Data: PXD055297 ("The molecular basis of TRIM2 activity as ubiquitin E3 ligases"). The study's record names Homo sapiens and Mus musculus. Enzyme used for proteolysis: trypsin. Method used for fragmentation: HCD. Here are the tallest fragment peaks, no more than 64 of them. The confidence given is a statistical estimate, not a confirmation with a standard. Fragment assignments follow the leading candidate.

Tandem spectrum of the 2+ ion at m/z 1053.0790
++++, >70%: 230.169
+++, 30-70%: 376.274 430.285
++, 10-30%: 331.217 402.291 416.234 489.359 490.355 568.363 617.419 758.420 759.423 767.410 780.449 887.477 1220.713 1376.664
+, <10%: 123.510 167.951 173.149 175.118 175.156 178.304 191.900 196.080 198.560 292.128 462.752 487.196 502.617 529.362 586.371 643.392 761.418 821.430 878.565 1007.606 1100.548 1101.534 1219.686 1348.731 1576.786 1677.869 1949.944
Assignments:
376.274	y1 +K(tmt)
489.359	y2 +I
617.419	y3 +Q
1576.786	y12
331.217	b1 +(tmt)-T
430.285	b2 +V
529.362	b3 +V
586.371	b4 +G
643.392	b5 +G
758.420	b6 +D
887.477	b7 +E
568.363	b4-H2O
402.291	a2
230.169	cleaved tag
First choice: (tmt)-TVVGGDEPDEFLQIK(tmt)
Confidence in the match: very strong
Calculated mass: 2104.1458 Da; Mass error: -1.1 ppm; Cleavages seen: 10 of 14; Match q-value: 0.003; Peptide ends: one end was not made by the enzyme; Order not shown by the fragments: P8-L12